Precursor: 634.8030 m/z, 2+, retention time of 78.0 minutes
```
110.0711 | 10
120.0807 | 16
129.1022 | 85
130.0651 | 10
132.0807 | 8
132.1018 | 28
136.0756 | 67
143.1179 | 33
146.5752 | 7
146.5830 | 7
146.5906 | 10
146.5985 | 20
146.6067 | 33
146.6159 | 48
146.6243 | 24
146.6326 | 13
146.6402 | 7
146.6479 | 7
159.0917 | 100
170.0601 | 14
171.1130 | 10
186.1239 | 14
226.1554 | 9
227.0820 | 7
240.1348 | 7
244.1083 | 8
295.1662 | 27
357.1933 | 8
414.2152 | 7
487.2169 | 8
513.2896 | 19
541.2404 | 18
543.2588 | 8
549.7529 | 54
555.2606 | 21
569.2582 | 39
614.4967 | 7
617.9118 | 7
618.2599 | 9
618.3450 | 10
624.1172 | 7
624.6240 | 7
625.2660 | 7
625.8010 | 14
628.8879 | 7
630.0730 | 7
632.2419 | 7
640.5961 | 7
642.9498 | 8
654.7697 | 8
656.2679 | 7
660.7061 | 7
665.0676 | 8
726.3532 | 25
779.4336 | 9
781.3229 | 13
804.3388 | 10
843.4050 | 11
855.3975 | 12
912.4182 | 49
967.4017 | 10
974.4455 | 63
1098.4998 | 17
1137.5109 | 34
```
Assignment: GIWGEGKDMYL
ID confidence: 0.99
Other candidates: nothing close
Modified residues: none
Chemical formula: C58H85N13O17S
Calculated mass: 1267.5907 Da
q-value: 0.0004
Protein: Amyloid beta precursor protein binding family B member 2 (APBB2, Q92870)
Position in protein: 462-472
Protein's organism: Homo sapiens
Matched peaks: y1 (132.1018), imm(Y) (136.0756), a2 (143.1179), imm(W) (159.0917), b2 (171.1130), internal GK (186.1239), internal WG (244.1083), y2 (295.1662), b3 (357.1933), b4 (414.2152), y4 (541.2404), b5 (543.2588), y9^2 (549.7529), b10^2 (569.2582), precursor-H2O^2 (625.8010), y6 (726.3532), b8 (843.4050), y7 (855.3975), y8 (912.4182), b9 (974.4455), y9 (1098.4998), b10 (1137.5109)

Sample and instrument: The sample was obtained from Homo sapiens. Experimental condition: run type: fraction series; strain: SK-N-MC expressing HLA-A*02:01; material: cells; health: Ewing sarcoma; treatment: interferon gamma; dose: 100 IU/mL; time: 24 h; extract: HLA class I peptides (bb7.2 immunoprecipitation); fraction: 8. Digestion enzyme: none used. Instrument = Orbitrap Fusion; fragmentation = HCD.